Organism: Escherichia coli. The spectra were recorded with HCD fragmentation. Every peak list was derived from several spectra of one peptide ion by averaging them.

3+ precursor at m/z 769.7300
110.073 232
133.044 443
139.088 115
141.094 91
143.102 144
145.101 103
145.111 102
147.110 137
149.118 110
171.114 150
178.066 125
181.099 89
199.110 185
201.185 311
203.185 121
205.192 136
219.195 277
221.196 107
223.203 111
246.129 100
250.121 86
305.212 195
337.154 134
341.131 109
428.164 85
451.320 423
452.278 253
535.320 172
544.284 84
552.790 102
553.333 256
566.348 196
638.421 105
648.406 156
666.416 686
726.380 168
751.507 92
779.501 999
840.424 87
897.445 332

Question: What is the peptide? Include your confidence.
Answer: [iTRAQ8plex]-FTLLPTC[Carbamidomethyl]C[Carbamidomethyl]LGNC[Carbamidomethyl]DK[iTRAQ8plex]
Estimated probability: 0.99
Other candidates: none close

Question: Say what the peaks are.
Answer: Imm-C(cam) 133.044; internal LG 171.114; internal PT-H2O 181.099; internal PT 199.110; cleaved tag 305.212; y1 451.320; b2-H2O 535.320; b2 553.333; y2 566.348; a3 638.421; b3-H2O 648.406; b3 666.416; y3 726.380; a4 751.507; b4 779.501; y4 840.424; y5 897.445

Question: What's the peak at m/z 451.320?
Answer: Assignment for m/z 451.320: y1, i.e. the last residue (K), charge 1+.

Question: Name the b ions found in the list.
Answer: b2, b3 and b4.